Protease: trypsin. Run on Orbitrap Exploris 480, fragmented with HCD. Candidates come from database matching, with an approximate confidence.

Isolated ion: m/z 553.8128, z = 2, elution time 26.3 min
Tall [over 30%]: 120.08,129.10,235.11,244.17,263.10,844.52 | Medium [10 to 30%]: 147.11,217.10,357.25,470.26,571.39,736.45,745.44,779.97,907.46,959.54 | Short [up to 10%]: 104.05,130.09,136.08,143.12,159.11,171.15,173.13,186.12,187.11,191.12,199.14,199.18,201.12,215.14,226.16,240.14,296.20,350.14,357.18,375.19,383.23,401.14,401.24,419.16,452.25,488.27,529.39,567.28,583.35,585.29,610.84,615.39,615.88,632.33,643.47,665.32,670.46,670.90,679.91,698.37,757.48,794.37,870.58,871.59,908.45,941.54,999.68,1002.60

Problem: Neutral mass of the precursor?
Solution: 1105.611 Da. Working: subtract the proton mass 1.00728 from the m/z, then multiply by 2.

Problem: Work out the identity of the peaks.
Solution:
  120.08 imm F
  244.17 y2
  129.10 y1-H2O
  235.11 a2
  263.10 b2
  844.52 y8
  959.54 y9
  571.39 y5
  357.25 y3
  147.11 y1
  757.48 y7
  670.46 y6
  173.13 internal-VT-CO
  159.11 internal-SV-CO
  226.16 y2-H2O
  187.11 internal-SV
  201.12 internal-VT
  215.14 internal-TI
  350.14 b3
  401.24 internal-SVTI
  419.16 b4-H2O
  130.09 y1-NH3

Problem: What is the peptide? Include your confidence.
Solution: FDSSVTIIPK
Conf.: 0.99
Next best: none

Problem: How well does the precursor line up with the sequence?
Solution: From the calculated m/z, 553.8082, an error of +8.2 ppm follows.